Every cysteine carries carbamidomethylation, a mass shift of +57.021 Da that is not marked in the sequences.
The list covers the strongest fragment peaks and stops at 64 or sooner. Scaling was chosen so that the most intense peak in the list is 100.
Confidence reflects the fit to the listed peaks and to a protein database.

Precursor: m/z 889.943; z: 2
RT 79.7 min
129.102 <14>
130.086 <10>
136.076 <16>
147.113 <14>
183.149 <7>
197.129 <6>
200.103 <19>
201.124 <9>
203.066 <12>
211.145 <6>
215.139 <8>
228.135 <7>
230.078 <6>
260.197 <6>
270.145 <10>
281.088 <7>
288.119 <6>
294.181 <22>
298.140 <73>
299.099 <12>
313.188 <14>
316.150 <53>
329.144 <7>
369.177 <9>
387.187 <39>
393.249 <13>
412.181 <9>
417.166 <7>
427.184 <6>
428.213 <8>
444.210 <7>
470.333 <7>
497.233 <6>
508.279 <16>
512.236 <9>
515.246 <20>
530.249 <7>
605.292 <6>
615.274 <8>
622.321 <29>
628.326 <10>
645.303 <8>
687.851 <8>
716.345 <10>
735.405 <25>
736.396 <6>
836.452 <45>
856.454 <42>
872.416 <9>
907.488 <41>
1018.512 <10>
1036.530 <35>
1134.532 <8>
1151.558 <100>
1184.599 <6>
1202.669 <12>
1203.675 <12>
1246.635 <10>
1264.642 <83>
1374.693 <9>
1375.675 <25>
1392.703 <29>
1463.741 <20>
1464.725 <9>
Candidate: DSLAQLDEATLNDVFK (confidence 0.99)
Modifications: none | Elemental formula: C77H123N19O29 | Cleavages seen: 14 of 15 | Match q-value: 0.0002 | Protein match: Tyrosine--tRNA ligase (tyrS, D8DT32) | Observed mass: 1777.871 Da
What each peak is: 129.10 -> y1-H2O, 130.09 -> y1-NH3, 147.11 -> y1, 197.13 -> int. TL-H2O, 200.10 -> int. AQ, 201.12 -> int. SL, 203.07 -> b2, 215.14 -> int. TL, 228.14 -> int. LN, 230.08 -> int. ND, 294.18 -> y2, 298.14 -> b3-H2O, 313.19 -> int. LAQ, 316.15 -> b3, 329.14 -> int. NDV, 369.18 -> b4-H2O, 387.19 -> b4, 393.25 -> y3, 428.21 -> int. AQLD, 444.21 -> int. TLND, 497.23 -> b5-H2O, 508.28 -> y4, 515.25 -> b5, 605.29 -> y5-NH3, 622.32 -> y5, 628.33 -> b6, 687.85 -> y12-H2O^2+, 735.41 -> y6, 836.45 -> y7, 907.49 -> y8, 1018.51 -> y9-H2O, 1036.53 -> y9, 1134.53 -> y10-NH3, 1151.56 -> y10, 1246.64 -> y11-H2O, 1264.64 -> y11, 1374.69 -> y12-H2O, 1375.68 -> y12-NH3, 1392.70 -> y12, 1463.74 -> y13

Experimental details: The analysed material came from Segatella baroniae B14. Sample details: strain: B14; material: cells; medium: M2-B. Digestion enzyme: trypsin. The peptide ions were fragmented by HCD; the mass spectrometer was Q Exactive HF.